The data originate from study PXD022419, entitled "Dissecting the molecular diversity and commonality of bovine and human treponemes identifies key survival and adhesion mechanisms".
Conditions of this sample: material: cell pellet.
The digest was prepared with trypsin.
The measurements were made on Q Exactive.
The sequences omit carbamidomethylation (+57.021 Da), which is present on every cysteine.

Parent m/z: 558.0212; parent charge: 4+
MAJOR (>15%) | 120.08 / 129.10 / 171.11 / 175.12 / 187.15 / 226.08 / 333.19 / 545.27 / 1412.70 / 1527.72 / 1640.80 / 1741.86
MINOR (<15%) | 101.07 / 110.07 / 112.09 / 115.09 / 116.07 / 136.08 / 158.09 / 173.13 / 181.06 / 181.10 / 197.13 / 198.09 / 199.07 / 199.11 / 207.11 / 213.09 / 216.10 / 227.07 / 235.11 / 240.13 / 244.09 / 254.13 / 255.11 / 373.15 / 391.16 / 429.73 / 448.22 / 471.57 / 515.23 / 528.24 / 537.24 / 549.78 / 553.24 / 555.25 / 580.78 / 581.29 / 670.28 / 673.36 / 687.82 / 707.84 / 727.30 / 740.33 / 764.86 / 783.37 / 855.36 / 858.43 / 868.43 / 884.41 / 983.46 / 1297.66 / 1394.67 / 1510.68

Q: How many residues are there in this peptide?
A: It contains 20 residues.

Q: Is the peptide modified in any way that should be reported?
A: Yes. Modification list: deamidation on N7.

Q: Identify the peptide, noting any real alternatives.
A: QDFPTIN(deam)DRAPDGQKPDGTR
Estimated confidence: almost certain
Could also be: none close

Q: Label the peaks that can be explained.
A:
- a1, 101.07
- immonium R-NH3, 112.09
- immonium F, 120.08
- y1-NH3, 158.09
- internal PT-CO, 171.11
- y1, 175.12
- internal PT-H2O, 181.10
- internal PT, 199.11
- internal PD, 213.09
- a2, 216.10
- b2-H2O, 226.08
- b2-NH3, 227.07
- b2, 244.09
- y3, 333.19
- b3-H2O, 373.15
- b3, 391.16
- y8 2+, 429.73
- y4, 448.22
- y13 3+, 471.57
- y5-NH3, 528.24
- y5, 545.27
- y16 3+, 581.29
- y6, 673.36
- y12, 1297.66
- y13-H2O, 1394.67
- y13, 1412.70
- y14-NH3, 1510.68
- y14, 1527.72
- y15, 1640.80
- y16, 1741.86